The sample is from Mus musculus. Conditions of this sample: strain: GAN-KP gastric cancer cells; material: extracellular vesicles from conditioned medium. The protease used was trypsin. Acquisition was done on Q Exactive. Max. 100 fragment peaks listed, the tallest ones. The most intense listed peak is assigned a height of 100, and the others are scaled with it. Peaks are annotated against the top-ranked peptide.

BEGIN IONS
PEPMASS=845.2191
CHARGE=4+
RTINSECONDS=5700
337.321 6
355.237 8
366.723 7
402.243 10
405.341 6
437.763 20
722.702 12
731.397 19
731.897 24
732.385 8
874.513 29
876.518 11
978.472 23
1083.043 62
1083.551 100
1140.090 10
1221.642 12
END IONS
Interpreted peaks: 355.237 -> int VLAA, 366.723 -> b7++, 402.243 -> b8++, 437.763 -> b9++, 731.397 -> y13++, 731.897 -> y13++ isotope, 874.513 -> b9+, 1083.043 -> y19++, 1083.551 -> y19++ isotope
Top hit: AHTPIVLAALLLPLC[Carbamidomethyl]FADYGVEALGEQALRR (60%)
Precursor neutral mass: 3376.847 Da